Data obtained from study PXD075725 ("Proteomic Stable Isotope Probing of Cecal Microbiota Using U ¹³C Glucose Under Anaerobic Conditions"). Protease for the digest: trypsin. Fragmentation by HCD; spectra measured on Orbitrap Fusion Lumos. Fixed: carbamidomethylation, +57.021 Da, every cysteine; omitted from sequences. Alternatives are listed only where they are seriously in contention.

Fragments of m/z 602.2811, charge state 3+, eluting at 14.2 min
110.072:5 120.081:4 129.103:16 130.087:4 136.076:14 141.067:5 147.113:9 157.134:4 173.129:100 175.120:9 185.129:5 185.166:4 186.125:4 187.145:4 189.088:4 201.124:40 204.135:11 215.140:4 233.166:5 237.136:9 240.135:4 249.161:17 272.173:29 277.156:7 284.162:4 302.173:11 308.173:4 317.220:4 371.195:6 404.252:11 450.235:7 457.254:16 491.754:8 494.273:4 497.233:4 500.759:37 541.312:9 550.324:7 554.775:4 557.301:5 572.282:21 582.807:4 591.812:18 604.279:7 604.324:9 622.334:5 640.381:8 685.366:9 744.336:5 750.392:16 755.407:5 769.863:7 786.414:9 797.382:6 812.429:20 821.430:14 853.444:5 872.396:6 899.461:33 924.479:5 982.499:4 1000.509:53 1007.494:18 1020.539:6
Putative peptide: VHAYTGDQM(+15.99)TLDGPQR
Probability correct: 0.90
PTMs: oxidation on M9 | Formula: C75H117N23O27S | Monoisotopic mass: 1803.8210 Da | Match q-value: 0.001
Fragment matches:
110.072 5 Imm-H
120.081 4 ?
129.103 16 ?
130.087 4 ?
136.076 14 Imm-Y
141.067 5 ?
147.113 9 ?
157.134 4 ?
173.129 100 ?
175.120 9 y(1)
185.129 5 ?
185.166 4 ?
186.125 4 ?
187.145 4 ?
189.088 4 ?
201.124 40 ?
204.135 11 ?
215.140 4 ?
233.166 5 ?
237.136 9 b(2)
240.135 4 ?
249.161 17 ?
272.173 29 ?
277.156 7 ?
284.162 4 ?
302.173 11 ?
308.173 4 b(3)
317.220 4 ?
371.195 6 ?
404.252 11 ?
450.235 7 ?
457.254 16 y(4)
491.754 8 ?
494.273 4 ?
497.233 4 ?
500.759 37 ?
541.312 9 ?
550.324 7 ?
554.775 4 ?
557.301 5 ?
572.282 21 b(5)
582.807 4 ?
591.812 18 ?
604.279 7 ?
604.324 9 ?
622.334 5 ?
640.381 8 ?
685.366 9 y(6)
744.336 5 b(7)
750.392 16 ?
755.407 5 ?
769.863 7 ?
786.414 9 y(7)
797.382 6 ?
812.429 20 ?
821.430 14 ?
853.444 5 ?
872.396 6 b(8)
899.461 33 ?
924.479 5 ?
982.499 4 ?
1000.509 53 ?
1007.494 18 ?
1020.539 6 ?